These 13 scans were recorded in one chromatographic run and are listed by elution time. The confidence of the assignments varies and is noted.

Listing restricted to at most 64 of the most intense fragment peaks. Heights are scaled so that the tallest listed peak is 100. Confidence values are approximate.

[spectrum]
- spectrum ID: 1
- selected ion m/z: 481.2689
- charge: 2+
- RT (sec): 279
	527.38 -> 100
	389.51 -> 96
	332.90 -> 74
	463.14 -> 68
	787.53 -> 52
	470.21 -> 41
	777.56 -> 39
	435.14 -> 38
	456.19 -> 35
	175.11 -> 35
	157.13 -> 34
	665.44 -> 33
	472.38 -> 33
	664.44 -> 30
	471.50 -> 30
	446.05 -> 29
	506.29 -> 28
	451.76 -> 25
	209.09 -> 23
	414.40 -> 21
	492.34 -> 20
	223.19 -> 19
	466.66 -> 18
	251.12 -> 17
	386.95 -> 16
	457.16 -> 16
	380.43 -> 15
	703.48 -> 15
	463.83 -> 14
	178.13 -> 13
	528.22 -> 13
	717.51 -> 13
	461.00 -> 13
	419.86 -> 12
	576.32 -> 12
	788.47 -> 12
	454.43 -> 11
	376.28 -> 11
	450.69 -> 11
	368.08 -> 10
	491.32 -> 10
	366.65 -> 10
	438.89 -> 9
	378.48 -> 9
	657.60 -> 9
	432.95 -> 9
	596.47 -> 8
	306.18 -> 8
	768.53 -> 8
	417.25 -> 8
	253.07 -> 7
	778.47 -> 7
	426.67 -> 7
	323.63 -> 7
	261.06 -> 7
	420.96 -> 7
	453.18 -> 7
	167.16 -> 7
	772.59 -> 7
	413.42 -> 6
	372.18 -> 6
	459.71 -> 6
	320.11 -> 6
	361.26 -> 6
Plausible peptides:
1) ALLHASH[+57.0215]R 0.70
Neutral mass: 960.523 Da
Fragment ions: 157.13 is a2+, 167.16 is b2-H2O+, 175.11 is y1+, 332.90 is y5++, 389.51 is y6++, 417.25 is b4-H2O+, 435.14 is b4+, 446.05 is y7++, 456.19 is y3+, 472.38 is precursor-H2O++, 506.29 is b5+, 527.38 is y4+, 528.22 is y4+ isotope, 664.44 is y5+, 777.56 is y6+, 778.47 is y6+ isotope, 787.53 is b7+, 788.47 is b7+ isotope

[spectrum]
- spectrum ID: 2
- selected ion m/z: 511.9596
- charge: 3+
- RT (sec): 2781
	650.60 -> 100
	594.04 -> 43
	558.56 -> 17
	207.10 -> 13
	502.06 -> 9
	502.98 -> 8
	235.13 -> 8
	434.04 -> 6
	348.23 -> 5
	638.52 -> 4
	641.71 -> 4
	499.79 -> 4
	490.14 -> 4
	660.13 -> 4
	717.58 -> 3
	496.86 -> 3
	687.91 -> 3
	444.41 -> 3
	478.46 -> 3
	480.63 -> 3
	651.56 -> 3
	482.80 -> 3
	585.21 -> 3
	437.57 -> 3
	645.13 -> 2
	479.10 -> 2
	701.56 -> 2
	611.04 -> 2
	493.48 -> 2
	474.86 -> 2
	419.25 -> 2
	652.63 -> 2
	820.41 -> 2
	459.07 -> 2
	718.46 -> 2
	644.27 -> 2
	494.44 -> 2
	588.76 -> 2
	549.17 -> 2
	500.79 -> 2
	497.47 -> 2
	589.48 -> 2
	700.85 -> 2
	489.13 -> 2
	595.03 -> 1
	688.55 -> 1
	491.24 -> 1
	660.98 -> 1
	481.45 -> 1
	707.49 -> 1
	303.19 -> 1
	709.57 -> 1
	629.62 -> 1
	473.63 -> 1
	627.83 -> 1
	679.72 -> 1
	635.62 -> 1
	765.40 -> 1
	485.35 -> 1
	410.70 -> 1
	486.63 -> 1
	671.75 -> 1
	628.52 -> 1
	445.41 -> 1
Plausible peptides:
1) SFLALDKENAIK[+57.0215]K 0.30
2) SFLALDK[+57.0215]ENAIKK 0.25
3) SFLALDKE[+57.0215]NAIKK 0.10
Neutral mass: 1532.857 Da
Fragment ions, assuming the first: 207.10 is a2+, 235.13 is b2+, 348.23 is b3+, 419.25 is b4+, 502.06 is y8++, 558.56 is y9++, 594.04 is y10++, 650.60 is y11++

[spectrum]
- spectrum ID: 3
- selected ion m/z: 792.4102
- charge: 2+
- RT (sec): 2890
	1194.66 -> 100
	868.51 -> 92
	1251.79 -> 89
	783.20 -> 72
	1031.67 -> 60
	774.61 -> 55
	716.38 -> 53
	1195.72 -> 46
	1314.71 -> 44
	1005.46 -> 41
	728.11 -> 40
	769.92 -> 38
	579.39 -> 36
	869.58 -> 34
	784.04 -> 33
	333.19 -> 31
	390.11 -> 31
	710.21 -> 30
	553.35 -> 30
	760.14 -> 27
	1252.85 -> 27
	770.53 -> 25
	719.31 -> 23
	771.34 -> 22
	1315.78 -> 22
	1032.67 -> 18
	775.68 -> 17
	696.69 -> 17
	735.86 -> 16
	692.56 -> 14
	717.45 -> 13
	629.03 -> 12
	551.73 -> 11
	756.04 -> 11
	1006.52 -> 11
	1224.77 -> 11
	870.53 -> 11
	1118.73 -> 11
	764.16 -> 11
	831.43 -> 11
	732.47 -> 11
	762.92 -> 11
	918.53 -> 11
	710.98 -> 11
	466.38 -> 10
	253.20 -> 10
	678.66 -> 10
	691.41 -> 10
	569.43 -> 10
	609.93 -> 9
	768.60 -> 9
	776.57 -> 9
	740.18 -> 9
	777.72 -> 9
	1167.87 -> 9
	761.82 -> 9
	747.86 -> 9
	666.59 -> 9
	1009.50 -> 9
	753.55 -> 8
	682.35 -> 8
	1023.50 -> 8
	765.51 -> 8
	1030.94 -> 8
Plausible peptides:
1) IRPVISSDYYGK[+57.0215]E 0.65
2) IRPVISSDYYGKE[+57.0215] 0.05
Neutral mass: 1582.806 Da
Fragment ions, assuming the first: 253.20 is b2-NH3+, 333.19 is y2+, 390.11 is y3+, 466.38 is b4+, 553.35 is y4+, 579.39 is b5+, 666.59 is b6+, 716.38 is y5+, 717.45 is y5+ isotope, 735.86 is y12++, 753.55 is b7+, 783.20 is precursor-H2O++, 831.43 is y6+, 868.51 is b8+, 869.58 is b8+ isotope, 918.53 is y7+, 1005.46 is y8+, 1006.52 is y8+ isotope, 1031.67 is b9+, 1032.67 is b9+ isotope, 1194.66 is b10+, 1195.72 is b10+ isotope, 1251.79 is b11+, 1252.85 is b11+ isotope, 1314.71 is y11+, 1315.78 is y11+ isotope

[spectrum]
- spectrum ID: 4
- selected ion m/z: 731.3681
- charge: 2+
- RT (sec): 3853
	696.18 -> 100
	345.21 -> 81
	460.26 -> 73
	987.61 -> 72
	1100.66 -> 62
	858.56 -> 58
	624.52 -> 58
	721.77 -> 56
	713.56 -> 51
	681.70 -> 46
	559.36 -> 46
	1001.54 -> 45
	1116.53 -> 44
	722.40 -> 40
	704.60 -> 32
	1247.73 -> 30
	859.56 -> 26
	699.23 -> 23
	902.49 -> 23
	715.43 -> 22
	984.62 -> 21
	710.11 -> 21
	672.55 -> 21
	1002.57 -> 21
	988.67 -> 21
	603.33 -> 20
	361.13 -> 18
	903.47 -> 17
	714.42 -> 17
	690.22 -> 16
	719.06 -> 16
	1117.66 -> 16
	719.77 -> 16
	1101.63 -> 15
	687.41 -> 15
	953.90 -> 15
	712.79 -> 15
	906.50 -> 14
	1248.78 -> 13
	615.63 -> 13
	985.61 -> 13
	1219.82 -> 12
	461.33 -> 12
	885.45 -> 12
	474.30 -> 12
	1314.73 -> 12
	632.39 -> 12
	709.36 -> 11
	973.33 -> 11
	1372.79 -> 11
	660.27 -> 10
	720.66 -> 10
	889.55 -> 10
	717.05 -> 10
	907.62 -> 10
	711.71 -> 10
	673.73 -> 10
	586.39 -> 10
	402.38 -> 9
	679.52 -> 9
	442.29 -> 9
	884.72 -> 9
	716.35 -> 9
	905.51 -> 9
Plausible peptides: no reliable match
Neutral mass: 1460.722 Da

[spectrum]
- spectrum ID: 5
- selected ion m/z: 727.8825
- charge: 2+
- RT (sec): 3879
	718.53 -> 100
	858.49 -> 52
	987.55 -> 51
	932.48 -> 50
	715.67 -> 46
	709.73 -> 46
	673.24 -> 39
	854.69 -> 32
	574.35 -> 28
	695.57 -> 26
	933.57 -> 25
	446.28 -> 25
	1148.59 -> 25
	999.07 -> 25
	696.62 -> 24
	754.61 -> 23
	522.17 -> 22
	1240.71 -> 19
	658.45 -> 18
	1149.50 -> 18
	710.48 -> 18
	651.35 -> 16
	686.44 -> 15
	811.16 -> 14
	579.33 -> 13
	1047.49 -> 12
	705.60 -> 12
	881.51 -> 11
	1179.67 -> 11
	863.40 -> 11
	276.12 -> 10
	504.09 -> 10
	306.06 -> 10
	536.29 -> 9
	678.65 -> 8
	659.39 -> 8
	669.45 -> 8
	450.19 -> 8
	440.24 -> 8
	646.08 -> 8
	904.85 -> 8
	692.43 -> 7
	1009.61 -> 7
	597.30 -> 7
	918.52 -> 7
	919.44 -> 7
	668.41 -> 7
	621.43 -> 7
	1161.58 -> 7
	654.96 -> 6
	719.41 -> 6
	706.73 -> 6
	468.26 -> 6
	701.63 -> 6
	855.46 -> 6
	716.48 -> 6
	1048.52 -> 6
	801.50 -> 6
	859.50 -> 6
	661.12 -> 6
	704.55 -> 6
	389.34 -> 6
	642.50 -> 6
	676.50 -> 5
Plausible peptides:
1) TLD[-18.0106]GVEGQVQGITR 0.50
2) T[-18.0106]LDGVEGQVQGITR 0.35
Neutral mass: 1453.750 Da
Fragment ions, assuming the first: 276.12 is y2+, 389.34 is y3+, 440.24 is a5+, 446.28 is y4+, 450.19 is b5-H2O+, 468.26 is b5+, 574.35 is y5+, 579.33 is b6-H2O+, 597.30 is b6+, 668.41 is y13-H2O++, 673.24 is y6+, 718.53 is precursor-H2O++, 801.50 is y7+, 858.49 is y8+, 859.50 is y8+ isotope, 863.40 is b9-H2O+, 881.51 is b9+, 987.55 is y9+, 1009.61 is b10+, 1161.58 is b12-H2O+, 1179.67 is b12+, 1240.71 is y12+

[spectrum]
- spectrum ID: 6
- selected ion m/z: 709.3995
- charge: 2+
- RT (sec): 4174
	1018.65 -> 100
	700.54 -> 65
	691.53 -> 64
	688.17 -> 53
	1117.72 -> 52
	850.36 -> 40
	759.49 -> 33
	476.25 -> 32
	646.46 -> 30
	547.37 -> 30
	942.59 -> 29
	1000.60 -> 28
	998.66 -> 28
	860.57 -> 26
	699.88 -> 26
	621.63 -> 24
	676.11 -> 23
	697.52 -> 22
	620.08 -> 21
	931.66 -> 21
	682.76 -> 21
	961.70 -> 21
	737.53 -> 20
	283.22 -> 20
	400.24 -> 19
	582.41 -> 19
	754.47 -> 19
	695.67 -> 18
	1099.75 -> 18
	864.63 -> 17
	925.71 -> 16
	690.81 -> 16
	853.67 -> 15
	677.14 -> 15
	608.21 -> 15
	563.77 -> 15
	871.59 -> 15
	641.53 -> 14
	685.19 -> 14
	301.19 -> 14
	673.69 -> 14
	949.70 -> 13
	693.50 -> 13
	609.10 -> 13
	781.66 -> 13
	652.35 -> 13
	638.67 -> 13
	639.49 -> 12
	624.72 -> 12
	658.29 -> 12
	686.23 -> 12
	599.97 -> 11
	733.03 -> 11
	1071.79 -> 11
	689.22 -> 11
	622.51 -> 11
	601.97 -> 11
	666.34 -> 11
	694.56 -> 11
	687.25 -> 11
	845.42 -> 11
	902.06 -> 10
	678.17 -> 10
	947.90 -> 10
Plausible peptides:
1) [+57.0215]-GSVVGTTLVAETVK 0.80
Neutral mass: 1416.784 Da
Fragment ions: 283.22 is b3-H2O+, 301.19 is b3+, 400.24 is b4+, 476.25 is y4+, 547.37 is y5+, 646.46 is y6+, 700.54 is precursor-H2O++, 754.47 is b8-H2O+, 759.49 is y7+, 860.57 is y8+, 871.59 is b9+, 942.59 is b10+, 961.70 is y9+, 1000.60 is y10-H2O+, 1018.65 is y10+, 1117.72 is y11+

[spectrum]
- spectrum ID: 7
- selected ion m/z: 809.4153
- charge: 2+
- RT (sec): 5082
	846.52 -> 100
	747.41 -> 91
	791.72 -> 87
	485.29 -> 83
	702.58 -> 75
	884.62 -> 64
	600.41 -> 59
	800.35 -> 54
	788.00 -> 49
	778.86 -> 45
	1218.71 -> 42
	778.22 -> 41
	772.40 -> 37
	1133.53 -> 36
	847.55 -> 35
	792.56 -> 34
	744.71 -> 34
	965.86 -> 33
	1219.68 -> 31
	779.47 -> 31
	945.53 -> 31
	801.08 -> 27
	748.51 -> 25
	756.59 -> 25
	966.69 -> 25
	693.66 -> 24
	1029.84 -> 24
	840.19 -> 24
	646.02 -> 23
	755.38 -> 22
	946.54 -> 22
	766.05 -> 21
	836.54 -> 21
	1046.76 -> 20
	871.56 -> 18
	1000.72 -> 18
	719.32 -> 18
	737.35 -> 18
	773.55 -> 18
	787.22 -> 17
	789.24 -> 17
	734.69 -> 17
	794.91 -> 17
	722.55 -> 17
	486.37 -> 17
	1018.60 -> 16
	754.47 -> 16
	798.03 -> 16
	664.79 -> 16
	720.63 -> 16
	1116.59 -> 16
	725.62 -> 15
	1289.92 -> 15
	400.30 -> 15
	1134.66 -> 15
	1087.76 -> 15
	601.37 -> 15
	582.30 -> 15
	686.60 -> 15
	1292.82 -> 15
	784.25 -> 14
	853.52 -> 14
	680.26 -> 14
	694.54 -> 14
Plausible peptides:
1) TLNAN[+0.9840]GTVVFDPNVR 0.95
Theoretical neutral mass: 1616.8158 Da
Mass error: +0.1 ppm
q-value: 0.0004
Neutral mass: 1616.816 Da
Fragment ions: 400.30 is b4+, 485.29 is y4+, 486.37 is y4+ isotope, 582.30 is y5-H2O+, 600.41 is y5+, 601.37 is y5+ isotope, 702.58 is y13++, 747.41 is y6+, 748.51 is y6+ isotope, 754.47 is b8-H2O+, 755.38 is b8-NH3+, 772.40 is b8+, 773.55 is b8+ isotope, 800.35 is precursor-H2O++, 846.52 is y7+, 847.55 is y7+ isotope, 853.52 is b9-H2O+, 871.56 is b9+, 945.53 is y8+, 946.54 is y8+ isotope, 1018.60 is b10+, 1116.59 is b11-NH3+, 1133.53 is b11+, 1134.66 is b11+ isotope, 1218.71 is y11+, 1219.68 is y11+ isotope

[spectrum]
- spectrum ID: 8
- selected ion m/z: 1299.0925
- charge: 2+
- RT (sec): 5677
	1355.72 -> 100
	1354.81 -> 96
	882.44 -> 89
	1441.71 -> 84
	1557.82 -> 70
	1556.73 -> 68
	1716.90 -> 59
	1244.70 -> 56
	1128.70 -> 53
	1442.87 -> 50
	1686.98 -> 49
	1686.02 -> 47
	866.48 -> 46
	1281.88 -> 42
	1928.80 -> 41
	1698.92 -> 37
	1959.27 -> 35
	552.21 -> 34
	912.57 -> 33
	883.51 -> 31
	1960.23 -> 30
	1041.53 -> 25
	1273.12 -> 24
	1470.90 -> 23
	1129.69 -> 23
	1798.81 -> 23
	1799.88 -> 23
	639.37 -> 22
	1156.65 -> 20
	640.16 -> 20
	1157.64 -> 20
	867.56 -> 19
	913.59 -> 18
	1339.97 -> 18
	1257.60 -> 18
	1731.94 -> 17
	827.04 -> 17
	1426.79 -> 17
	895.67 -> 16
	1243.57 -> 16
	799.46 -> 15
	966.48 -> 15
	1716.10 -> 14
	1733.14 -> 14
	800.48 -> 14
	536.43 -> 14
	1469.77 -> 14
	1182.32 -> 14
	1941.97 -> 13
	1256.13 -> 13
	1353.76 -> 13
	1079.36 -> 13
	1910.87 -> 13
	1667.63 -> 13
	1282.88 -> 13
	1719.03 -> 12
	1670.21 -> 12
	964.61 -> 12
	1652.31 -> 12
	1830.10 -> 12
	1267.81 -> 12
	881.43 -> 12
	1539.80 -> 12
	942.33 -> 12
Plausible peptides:
1) VVEVNEELEDSPEFVNESP[+15.9949]YEK 0.70
Neutral mass: 2596.170 Da
Fragment ions: 552.21 is y4+, 639.37 is y5+, 799.46 is b7+, 882.44 is y7+, 883.51 is y7+ isotope, 895.67 is b8-NH3+, 912.57 is b8+, 913.59 is b8+ isotope, 964.61 is y16++ or y8-NH3+, 1041.53 is b9+, 1128.70 is y9+, 1129.69 is y9+ isotope, 1156.65 is b10+, 1243.57 is b11+, 1257.60 is y10+, 1354.81 is y11+, 1355.72 is y11+ isotope, 1441.71 is y12+, 1442.87 is y12+ isotope, 1469.77 is b13+, 1539.80 is y13-NH3+, 1556.73 is y13+, 1557.82 is y13+ isotope, 1686.02 is y14+, 1686.98 is y14+ isotope, 1716.10 is b15+, 1798.81 is y15+, 1799.88 is y15+ isotope, 1830.10 is b16+, 1910.87 is y16-NH3+, 1941.97 is b17-NH3+

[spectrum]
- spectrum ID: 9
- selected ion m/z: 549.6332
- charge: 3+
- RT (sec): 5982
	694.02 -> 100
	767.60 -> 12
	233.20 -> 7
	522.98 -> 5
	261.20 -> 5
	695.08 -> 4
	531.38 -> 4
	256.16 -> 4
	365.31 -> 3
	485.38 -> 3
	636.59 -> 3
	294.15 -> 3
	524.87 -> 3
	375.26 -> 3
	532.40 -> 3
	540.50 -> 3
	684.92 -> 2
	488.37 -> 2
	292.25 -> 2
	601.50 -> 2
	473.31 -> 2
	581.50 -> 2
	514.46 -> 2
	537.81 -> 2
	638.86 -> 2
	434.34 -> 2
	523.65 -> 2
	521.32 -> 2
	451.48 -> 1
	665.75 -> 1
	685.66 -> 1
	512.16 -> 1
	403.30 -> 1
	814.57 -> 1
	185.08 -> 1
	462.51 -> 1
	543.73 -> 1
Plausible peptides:
1) LFN[+0.9840]GLKDEGAILMPK 0.80
Neutral mass: 1645.878 Da
Fragment ions: 233.20 is a2+, 261.20 is b2+, 365.31 is y7++, 375.26 is y3+, 636.59 is y12++, 684.92 is y13-H2O++, 694.02 is y13++, 767.60 is y14++

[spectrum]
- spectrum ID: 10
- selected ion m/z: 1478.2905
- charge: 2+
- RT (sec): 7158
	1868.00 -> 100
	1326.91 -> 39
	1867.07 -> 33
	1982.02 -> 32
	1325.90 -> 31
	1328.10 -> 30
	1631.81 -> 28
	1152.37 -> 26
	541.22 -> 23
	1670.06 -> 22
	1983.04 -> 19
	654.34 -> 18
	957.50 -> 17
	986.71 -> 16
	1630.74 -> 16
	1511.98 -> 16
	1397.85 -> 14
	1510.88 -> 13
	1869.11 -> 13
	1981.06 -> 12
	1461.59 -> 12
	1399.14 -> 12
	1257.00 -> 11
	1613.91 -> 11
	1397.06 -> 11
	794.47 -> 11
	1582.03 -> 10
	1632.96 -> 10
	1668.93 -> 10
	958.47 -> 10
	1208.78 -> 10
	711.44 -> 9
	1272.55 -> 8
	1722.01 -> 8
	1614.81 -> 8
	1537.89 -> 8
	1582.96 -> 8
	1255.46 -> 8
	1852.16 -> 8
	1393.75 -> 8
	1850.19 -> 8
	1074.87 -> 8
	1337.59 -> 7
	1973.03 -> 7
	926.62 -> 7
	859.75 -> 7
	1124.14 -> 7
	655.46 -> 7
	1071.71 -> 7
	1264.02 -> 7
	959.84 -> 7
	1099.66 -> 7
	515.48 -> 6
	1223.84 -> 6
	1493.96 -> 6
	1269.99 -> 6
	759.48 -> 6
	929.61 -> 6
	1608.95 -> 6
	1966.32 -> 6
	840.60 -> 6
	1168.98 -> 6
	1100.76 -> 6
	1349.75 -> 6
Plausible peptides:
1) [+57.0215]-IIEQIGTYNPTSANAPEIKVDEALALK 0.70
Neutral mass: 2954.566 Da
Fragment ions: 515.48 is y5+, 541.22 is b4+, 654.34 is b5+, 655.46 is b5+ isotope, 711.44 is b6+, 759.48 is y7+, 794.47 is b7-H2O+, 840.60 is y8-H2O+, 957.50 is b8-H2O+, 986.71 is y9+, 1071.71 is b9-H2O+, 1099.66 is y10+, 1100.76 is y10+ isotope, 1257.00 is b23++, 1272.55 is y24++, 1325.90 is y12+, 1397.06 is y13+, 1493.96 is y14-NH3+, 1510.88 is y14+, 1582.03 is y15+, 1582.96 is y15+ isotope, 1613.91 is b15-NH3+, 1614.81 is b15-NH3+ isotope, 1630.74 is b15+, 1668.93 is y16+, 1850.19 is y18-NH3+, 1867.07 is y18+, 1981.06 is y19+

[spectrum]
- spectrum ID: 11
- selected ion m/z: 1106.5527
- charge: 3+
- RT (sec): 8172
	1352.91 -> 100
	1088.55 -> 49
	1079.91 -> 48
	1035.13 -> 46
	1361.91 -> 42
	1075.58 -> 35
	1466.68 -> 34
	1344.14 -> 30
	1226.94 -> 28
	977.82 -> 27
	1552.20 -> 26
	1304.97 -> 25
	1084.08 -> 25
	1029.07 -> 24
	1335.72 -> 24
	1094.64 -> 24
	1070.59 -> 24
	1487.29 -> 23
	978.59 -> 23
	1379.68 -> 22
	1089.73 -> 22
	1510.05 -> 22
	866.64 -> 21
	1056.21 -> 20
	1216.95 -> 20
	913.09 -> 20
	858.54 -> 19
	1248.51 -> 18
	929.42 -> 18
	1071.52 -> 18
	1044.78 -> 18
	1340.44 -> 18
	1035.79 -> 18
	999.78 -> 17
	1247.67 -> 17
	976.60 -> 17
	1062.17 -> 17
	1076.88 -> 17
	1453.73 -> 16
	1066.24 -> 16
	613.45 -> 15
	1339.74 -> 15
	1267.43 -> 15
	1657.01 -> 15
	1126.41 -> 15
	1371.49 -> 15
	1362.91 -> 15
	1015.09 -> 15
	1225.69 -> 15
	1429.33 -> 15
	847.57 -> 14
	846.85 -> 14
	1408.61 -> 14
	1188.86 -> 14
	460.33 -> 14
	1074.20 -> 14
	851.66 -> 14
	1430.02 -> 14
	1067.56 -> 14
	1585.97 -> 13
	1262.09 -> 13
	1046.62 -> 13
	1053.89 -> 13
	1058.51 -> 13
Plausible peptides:
1) TIPTLIEVQATEN[+0.9840]LTHGYFIVEANDEAEAK 0.40
2) TIPTLIEVQ[+0.9840]ATENLTHGYFIVEANDEAEAK 0.20
3) TIPTLIEVQATENLTHGYFIVEANDEAEAK via the M+1 peak 0.10
Neutral mass: 3316.636 Da
Fragment ions, assuming the first: 846.85 is y15++, 976.60 is y9+, 1035.13 is y28+++, 1058.51 is y10-NH3+, 1075.58 is y10+, 1126.41 is y20++, 1335.72 is y12+, 1340.44 is y24++, 1552.20 is y28++

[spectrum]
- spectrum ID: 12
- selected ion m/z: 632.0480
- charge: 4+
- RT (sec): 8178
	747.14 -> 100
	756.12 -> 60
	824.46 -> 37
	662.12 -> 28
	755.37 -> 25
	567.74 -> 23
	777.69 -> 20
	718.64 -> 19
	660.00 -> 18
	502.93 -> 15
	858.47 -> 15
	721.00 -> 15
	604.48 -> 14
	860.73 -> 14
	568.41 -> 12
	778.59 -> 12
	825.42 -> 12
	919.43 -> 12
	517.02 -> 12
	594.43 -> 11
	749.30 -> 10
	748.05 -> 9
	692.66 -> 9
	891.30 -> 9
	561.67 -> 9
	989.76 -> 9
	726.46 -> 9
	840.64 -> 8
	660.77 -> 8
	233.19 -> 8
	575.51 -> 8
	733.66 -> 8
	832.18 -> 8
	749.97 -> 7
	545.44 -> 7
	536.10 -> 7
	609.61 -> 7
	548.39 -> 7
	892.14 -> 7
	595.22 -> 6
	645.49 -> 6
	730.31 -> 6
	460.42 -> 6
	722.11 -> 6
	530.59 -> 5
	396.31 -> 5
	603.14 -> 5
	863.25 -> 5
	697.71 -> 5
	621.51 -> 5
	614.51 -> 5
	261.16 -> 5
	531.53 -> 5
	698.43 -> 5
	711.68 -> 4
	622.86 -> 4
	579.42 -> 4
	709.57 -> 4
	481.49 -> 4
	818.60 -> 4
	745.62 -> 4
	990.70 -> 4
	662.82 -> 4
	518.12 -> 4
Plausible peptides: unidentified
Neutral mass: 2524.163 Da

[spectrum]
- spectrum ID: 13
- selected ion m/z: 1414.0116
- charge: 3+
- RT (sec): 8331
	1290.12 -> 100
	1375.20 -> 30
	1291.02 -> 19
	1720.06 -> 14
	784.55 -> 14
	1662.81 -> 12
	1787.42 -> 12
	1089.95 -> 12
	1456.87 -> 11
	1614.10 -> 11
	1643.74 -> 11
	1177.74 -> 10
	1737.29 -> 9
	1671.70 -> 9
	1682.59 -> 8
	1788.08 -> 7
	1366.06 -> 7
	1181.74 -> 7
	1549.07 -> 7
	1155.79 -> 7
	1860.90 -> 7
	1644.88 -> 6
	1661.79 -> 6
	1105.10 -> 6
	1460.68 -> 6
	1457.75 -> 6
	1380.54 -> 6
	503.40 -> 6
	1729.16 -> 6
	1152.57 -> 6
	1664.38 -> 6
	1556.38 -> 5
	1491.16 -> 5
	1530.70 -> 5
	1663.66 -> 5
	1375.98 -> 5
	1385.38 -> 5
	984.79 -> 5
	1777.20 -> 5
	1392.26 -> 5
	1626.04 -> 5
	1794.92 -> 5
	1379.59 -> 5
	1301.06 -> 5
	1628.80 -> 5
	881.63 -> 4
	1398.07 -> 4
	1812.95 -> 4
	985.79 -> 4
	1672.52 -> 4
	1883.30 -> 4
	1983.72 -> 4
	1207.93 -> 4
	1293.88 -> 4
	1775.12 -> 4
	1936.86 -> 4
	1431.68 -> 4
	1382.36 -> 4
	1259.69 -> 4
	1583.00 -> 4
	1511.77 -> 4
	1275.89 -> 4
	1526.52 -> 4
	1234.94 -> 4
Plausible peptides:
1) TSDSEFTMDNSLYGLPQ[+0.9840]GSAFSLKGDNTYQSLPAILDQK 0.35
2) TSDSEFTMDNSLYGLPQGSAFSLKGDN[+0.9840]TYQSLPAILDQK 0.30
3) TSDSEFTMDNSLYGLPQGSAFSLKGDNTYQ[+0.9840]SLPAILDQK 0.10
Neutral mass: 4239.013 Da
Fragment ions, assuming the first: 503.40 is y4+, 784.55 is y7+, 984.79 is y9+, 1105.10 is y20++, 1275.89 is y11+, 1375.20 is y26++, 1456.87 is y27++, 1530.70 is b14-H2O+, 1614.10 is y30++, 1628.80 is b30++, 1643.74 is b15-H2O+, 1661.79 is b15+, 1662.81 is y15+, 1663.66 is y15+ isotope, 1671.70 is y31++, 1720.06 is b32-H2O++, 1737.29 is y32++, 1787.42 is y33++, 1812.95 is b34++, 1983.72 is b37++

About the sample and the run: The specimen is from Staphylococcus aureus subsp. aureus str. Newman. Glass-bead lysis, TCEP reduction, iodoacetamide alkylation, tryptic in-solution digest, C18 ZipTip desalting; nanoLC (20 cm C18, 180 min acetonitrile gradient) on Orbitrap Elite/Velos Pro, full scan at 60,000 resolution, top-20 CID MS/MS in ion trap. The sample: strain: Newman; material: cells; medium: chemically defined medium without methionine; treatment: methionine addition after methionine deprivation; dose: 10 mM methionine; time: 60 min after methionine addition; method: Orbitrap Elite, label-free. Enzyme: trypsin. Fragmentation | CID. Fragment masses are of low resolution, good to about 0.5 m/z.